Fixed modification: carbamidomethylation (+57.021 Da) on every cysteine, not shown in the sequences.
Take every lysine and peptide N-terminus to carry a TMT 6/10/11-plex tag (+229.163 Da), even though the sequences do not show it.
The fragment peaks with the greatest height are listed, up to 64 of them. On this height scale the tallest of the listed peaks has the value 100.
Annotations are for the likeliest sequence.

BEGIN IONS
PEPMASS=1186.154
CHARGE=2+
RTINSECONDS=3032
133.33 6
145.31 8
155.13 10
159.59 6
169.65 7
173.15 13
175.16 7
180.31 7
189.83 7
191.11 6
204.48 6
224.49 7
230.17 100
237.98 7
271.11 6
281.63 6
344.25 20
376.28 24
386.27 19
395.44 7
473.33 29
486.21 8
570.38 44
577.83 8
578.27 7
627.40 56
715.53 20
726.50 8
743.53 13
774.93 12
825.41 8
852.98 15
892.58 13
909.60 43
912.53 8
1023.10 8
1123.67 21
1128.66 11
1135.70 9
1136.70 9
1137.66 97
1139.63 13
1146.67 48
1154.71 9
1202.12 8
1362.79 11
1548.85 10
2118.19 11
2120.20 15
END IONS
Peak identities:
* 376.28 = y1 +K
* 473.33 = y2 +P
* 570.38 = y3 +P
* 627.40 = y4 +G
* 912.53 = y7 +GEV
* 386.27 = b1 +R
* 743.53 = b2 +K
* 726.50 = b2-NH3
* 909.60 = b4-H3PO4
* 1135.70 = b6-H3PO4
* 715.53 = a2
* 230.17 = cleaved tag
* 1136.70 = b6-H3PO4 isotope
Putative peptide: RKPS[Phospho]PEPEGEVGPPK (prob. 0.99)
Elemental formula: C94[13C]12H175N23[15N]3O32P
Theoretical neutral mass: 2370.2917 Da
Bond coverage: 7 of 14
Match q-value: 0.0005
Organism: Homo sapiens
Observed mass: 2370.293 Da
Stretches of unproven order: P3-E8, G9-V11

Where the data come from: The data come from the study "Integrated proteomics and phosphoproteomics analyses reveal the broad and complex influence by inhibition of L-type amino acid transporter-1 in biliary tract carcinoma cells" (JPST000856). Species of origin: Homo sapiens. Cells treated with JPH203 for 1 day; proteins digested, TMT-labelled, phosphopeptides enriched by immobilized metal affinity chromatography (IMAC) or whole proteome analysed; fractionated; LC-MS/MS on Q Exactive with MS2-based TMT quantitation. Recorded for this sample: strain: HuCCT1; material: biliary tract cancer cells; extract: IMAC phosphopeptide enrichment. The enzyme used for digestion was trypsin. Analysis was carried out on Q Exactive.